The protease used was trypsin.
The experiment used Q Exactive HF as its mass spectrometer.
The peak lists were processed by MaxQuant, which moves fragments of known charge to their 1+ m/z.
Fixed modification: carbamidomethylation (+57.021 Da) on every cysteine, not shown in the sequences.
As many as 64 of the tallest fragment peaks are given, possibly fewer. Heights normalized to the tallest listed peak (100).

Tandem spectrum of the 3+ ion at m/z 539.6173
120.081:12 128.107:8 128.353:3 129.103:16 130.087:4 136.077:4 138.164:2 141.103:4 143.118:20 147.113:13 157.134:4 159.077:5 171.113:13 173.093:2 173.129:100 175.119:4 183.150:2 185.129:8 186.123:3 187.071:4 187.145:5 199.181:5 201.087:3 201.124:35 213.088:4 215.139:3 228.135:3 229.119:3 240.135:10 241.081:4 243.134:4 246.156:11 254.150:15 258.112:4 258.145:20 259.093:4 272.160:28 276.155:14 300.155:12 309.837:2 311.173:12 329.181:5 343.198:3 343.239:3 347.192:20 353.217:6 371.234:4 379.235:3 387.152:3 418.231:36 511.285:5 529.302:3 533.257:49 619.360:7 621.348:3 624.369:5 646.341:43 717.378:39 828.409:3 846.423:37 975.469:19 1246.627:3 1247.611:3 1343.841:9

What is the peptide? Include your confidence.
SIAVGTIEEALDAAEK, probability 0.99

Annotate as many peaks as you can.
129.103: y(1)-H2O
130.087: y(1)-NH3
143.118: internal AV-CO
147.113: y(1)
157.134: internal IA-CO
159.077: internal GT
171.113: internal AV
173.093: internal EA-CO
173.129: a(2)
185.129: internal IA
187.071: internal DA
187.145: internal TI-CO
201.087: internal EA
201.124: b(2)
215.139: internal TI
228.135: internal AVG
229.119: internal LD
241.081: internal EE-H2O
243.134: internal IE
254.150: b(3)-H2O
258.145: y(2)-H2O
259.093: internal EE
272.160: b(3)
276.155: y(2)
300.155: internal ALD
329.181: y(3)-H2O
347.192: y(3)
353.217: b(4)-H2O
371.234: b(4)
387.152: internal DAAE
418.231: y(4)
511.285: b(6)-H2O
529.302: b(6)
533.257: y(5)
624.369: b(7)-H2O
646.341: y(6)
717.378: y(7)
828.409: y(8)-H2O
846.423: y(8)
975.469: y(9)
1246.627: y(12)

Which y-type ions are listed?
y1, y2, y3, y4, y5, y6, y7, y8, y9 and y12.

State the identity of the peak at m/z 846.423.
That's y(8) at m/z 846.423, in other words the last 8 residues (EALDAAEK), charge 1+.